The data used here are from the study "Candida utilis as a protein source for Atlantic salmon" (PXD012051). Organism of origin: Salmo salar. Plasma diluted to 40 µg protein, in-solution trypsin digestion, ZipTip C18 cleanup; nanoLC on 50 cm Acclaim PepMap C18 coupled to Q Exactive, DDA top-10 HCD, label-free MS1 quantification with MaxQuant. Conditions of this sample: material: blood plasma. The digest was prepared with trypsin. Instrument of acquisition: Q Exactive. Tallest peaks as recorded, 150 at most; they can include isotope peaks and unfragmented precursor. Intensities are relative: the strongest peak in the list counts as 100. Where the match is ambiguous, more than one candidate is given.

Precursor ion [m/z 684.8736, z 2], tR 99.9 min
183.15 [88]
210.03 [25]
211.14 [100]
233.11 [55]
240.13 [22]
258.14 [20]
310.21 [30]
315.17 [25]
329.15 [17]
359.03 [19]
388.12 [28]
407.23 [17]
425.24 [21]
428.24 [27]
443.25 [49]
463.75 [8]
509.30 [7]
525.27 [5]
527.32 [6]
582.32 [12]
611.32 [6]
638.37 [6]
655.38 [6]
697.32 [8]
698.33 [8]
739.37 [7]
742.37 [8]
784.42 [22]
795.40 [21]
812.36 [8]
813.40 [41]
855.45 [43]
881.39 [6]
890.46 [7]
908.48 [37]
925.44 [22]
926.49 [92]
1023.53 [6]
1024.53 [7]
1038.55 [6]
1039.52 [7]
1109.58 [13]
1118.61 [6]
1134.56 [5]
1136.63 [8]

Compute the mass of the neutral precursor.
Subtract 1.00728 from the m/z and multiply the result by 2: 1367.733 Da.

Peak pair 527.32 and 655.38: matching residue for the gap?
That is a gap of 128.06, so it matches glutamine (Q) (residue mass 128.06).

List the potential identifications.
{"IGSGLVQEAAPLVD": "99%"}

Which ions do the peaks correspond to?
233.11 [y2+], 443.25 [y4+], 258.14 [b3+], 315.17 [b4+], 527.32 [b6+], 655.38 [b7+], 784.42 [b8+], 855.45 [b9+], 926.49 [b10+], 1023.53 [b11+], 1136.63 [b12+], 425.24 [y4-H2O+], 240.13 [b3-H2O+], 509.30 [b6-H2O+], 908.48 [b10-H2O+], 1118.61 [b12-H2O+], 183.15 [internal PL-CO], 211.14 [internal PL], 310.21 [internal PLV], 329.15 [internal QEA], 1024.53 [b11+ isotope]